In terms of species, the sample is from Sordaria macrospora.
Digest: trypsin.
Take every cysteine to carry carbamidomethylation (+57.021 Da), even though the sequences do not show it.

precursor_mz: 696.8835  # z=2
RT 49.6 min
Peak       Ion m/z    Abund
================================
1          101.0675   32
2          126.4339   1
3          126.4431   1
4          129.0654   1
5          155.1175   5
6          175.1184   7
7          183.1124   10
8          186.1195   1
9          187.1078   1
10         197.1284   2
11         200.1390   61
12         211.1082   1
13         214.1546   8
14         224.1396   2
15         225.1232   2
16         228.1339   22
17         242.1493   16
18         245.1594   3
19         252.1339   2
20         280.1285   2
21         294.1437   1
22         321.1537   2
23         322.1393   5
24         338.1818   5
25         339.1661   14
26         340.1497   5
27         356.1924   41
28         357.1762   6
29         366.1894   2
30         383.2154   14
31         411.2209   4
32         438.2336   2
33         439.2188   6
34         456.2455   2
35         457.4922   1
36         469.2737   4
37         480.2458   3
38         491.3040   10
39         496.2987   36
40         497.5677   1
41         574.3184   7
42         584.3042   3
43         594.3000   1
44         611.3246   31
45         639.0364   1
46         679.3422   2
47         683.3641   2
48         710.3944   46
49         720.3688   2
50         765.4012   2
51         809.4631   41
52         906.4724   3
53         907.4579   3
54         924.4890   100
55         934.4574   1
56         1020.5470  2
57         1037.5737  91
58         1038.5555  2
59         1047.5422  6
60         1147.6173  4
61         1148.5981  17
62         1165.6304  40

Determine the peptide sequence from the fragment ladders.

The 2+ precursor at m/z 696.8835 corresponds to a neutral mass of 1391.752 Da.

y series, read from the C-terminus, beginning at water plus a proton (19.018):
y1 175.1184: +156.1006 = R
y3 383.2154: +208.0970 = a mass that would fit A + H
y4 496.2987: +113.0833 = L/I
y5 611.3246: +115.0259 = D
y6 710.3944: +99.0698 = V
y7 809.4631: +99.0687 = V
y8 924.4890: +115.0259 = D
y9 1037.5737: +113.0847 = L/I
y10 1165.6304: +128.0567 = Q
MH+ exceeds the last y ion by 227.13, corresponding to a mass that would fit A + R, or L/I + N, or Q + V

The b series is read from the N-terminus and starts from a proton (1.007):
b2 228.1339: +227.1266 = a mass that would fit A + R, or L/I + N, or Q + V
b3 356.1924: +128.0585 = Q
b4 469.2737: +113.0813 = L/I
b5 584.3042: +115.0305 = D
b? 1147.6173: +563.3131 = an unassigned stretch
The gap from the last b ion to the whole peptide (MH+, less water) is 227.13, which corresponds to a mass that would fit A + R, or L/I + N, or Q + V

Joining the ladders at b 1147.6173 and y 383.2154: 137.07 = H
Joining the ladders at b 1147.6173 and y 175.1184: 71.03 = A

The steps fix {227.1266}QLDVVDLHAR, where a mass stands for residues that they leave open. L is written for L/I.

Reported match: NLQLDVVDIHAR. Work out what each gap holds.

NL accounts for the 227.1266 gap (calc. 227.127).
Peptide mass: 1391.752 Da (calculated).

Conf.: 99%
Assignments: 924.4890 is y(8) | 1037.5737 is y(9) | 200.1390 is a(2) | 710.3944 is y(6) | 809.4631 is y(7) | 356.1924 is b(3) | 1165.6304 is y(10) | 496.2987 is y(4) | 611.3246 is y(5) | 228.1339 is b(2) | 1148.5981 is y(10)-NH3 | 242.1493 is int. LQ | 339.1661 is b(3)-NH3 | 383.2154 is y(3) | 214.1546 is int. LQ-CO | 175.1184 is y(1) | 357.1762 is int. QLD | 338.1818 is b(3)-H2O | 469.2737 is b(4) | 1147.6173 is b(10) | 584.3042 is b(5) | 906.4724 is y(8)-H2O | 907.4579 is y(8)-NH3 | 1020.5470 is y(9)-NH3 | 366.1894 is y(3)-NH3 | 456.2455 is int. QLDV | 594.3000 is y(5)-NH3 | 211.1082 is b(2)-NH3